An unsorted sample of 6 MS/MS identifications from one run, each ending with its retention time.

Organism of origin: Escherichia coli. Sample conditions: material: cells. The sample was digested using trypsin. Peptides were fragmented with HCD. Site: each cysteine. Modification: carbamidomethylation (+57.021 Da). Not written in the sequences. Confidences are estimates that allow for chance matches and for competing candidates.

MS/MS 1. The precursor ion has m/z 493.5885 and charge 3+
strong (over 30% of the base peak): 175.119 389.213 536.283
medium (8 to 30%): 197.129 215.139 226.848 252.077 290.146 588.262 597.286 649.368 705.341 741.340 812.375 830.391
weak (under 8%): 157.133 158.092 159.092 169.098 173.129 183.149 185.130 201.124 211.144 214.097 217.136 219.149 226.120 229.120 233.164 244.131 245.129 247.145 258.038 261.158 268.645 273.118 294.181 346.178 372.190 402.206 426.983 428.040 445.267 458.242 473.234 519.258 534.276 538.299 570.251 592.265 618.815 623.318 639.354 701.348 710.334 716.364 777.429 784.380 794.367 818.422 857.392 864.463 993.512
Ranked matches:
  EIDKESGALFVDR (99%)
Interpreted peaks:
  157.133 AL-CO internal
  158.092 y1-NH3
  175.119 y1
  185.130 AL internal
  201.124 ID-CO internal
  215.139 a2
  219.149 FV-CO internal
  229.120 ID internal
  233.164 LF-CO internal
  244.131 DK internal
  247.145 FV internal
  261.158 LF internal
  268.645 y4++
  273.118 y2-NH3
  290.146 y2
  372.190 y3-NH3
  389.213 y3
  519.258 y4-NH3
  536.283 y4
  597.286 b5-H2O
  618.815 y11++
  649.368 y5
  741.340 b7-H2O
  777.429 y7
  812.375 b8-H2O
  830.391 b8
  864.463 y8
  993.512 y9
Elution time: 57.9 minutes

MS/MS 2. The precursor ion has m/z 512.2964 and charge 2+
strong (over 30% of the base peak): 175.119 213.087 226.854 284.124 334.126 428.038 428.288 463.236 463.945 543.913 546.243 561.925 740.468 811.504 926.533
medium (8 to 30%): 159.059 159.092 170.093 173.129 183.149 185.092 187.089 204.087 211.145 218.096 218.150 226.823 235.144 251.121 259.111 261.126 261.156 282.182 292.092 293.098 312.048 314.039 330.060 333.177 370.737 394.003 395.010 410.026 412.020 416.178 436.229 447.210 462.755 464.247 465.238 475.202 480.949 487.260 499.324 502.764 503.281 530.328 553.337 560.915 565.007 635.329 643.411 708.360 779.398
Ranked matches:
  PDAPIILER (99%)
Interpreted peaks:
  175.119 y1
  185.092 a2
  213.087 b2
  282.182 API internal
  284.124 b3
  370.737 y6++
  530.328 y4
  643.411 y5
  740.468 y6
  811.504 y7
  926.533 y8
Elution time: 65.3 minutes

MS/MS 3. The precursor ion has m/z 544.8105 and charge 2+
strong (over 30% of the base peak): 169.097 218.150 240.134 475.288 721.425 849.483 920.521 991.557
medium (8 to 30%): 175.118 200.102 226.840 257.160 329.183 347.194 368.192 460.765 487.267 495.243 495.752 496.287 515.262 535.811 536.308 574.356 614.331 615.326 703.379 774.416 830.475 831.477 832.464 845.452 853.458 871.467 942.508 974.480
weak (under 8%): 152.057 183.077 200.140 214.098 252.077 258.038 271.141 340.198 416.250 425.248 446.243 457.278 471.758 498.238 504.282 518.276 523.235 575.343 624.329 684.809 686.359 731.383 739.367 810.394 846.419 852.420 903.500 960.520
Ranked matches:
  PAAQFVKEAK (99%)
Interpreted peaks:
  169.097 b2
  200.102 AQ internal
  200.140 y2-H2O
  218.150 y2
  240.134 b3
  271.141 AAQ internal
  329.183 y3-H2O
  340.198 a4
  347.194 y3
  368.192 b4
  425.248 y7++
  446.243 AQFV internal
  457.278 y4-H2O
  460.765 y8++
  471.758 b9++
  475.288 y4
  487.267 a5
  496.287 y9++
  498.238 b5-NH3
  504.282 FVKE internal
  515.262 b5
  574.356 y5
  614.331 b6
  721.425 y6
  831.477 y7-H2O
  832.464 y7-NH3
  849.483 y7
  853.458 b8-H2O
  871.467 b8
  903.500 y8-NH3
  920.521 y8
  942.508 b9
  991.557 y9
Elution time: 25.6 minutes

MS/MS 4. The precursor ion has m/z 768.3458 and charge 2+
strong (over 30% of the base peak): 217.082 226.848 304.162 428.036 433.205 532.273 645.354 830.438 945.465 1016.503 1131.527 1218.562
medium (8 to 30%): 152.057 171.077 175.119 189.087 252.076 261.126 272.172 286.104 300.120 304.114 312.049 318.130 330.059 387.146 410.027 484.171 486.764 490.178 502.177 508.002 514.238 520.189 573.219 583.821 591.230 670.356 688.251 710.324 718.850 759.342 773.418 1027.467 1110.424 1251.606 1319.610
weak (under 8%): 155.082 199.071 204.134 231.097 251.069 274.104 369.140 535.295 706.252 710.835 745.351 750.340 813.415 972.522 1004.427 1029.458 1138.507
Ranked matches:
  TDTSDADGQIVEER (99%)
Interpreted peaks:
  175.119 y1
  189.087 a2
  199.071 b2-H2O
  217.082 b2
  274.104 SDA internal
  286.104 DTS-H2O internal
  300.120 b3-H2O
  304.114 DTS internal
  304.162 y2
  318.130 b3
  433.205 y3
  502.177 b5-H2O
  520.189 b5
  532.273 y4
  573.219 b6-H2O
  591.230 b6
  645.354 y5
  688.251 b7-H2O
  706.252 b7
  759.342 prec-H2O++
  773.418 y6
  813.415 y7-NH3
  830.438 y7
  945.465 y8
  1004.427 b10
  1016.503 y9
  1131.527 y10
  1218.562 y11
  1319.610 y12
Elution time: 34.0 minutes

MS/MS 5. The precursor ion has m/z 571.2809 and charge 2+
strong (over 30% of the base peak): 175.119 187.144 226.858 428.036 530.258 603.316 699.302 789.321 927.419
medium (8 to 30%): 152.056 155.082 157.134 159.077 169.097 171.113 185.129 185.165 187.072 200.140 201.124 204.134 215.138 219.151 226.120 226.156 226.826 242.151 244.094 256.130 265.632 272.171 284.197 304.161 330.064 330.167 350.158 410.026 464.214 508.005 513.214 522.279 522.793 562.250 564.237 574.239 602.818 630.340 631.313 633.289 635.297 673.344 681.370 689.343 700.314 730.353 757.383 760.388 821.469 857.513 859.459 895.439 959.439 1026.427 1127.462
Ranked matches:
  TLDIHDENGK (95%)
Interpreted peaks:
  187.144 a2
  204.134 y2
  215.138 b2
  330.167 b3
  350.158 y6++
  464.214 y8++
  562.250 y5
  699.302 y6
  927.419 y8
Elution time: 47.7 minutes

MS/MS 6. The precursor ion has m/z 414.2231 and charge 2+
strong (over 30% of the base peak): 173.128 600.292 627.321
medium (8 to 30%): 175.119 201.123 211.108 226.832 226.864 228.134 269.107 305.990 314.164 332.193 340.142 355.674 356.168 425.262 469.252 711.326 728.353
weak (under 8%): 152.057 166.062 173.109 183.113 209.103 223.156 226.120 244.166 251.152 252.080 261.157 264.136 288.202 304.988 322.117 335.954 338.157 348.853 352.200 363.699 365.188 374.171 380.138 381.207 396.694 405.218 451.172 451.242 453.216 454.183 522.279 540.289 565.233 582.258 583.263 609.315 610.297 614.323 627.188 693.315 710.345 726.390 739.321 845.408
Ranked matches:
  TVSDHIR (99%)
Interpreted peaks:
  173.128 a2
  175.119 y1
  183.113 b2-H2O
  201.123 b2
  223.156 HI-CO internal
  251.152 HI internal
  288.202 y2
  314.164 y5++
  363.699 y6++
  405.218 prec-H2O++
  425.262 y3
  522.279 y4-H2O
  540.289 y4
  609.315 y5-H2O
  610.297 y5-NH3
  627.321 y5
  726.390 y6
Elution time: 17.5 minutes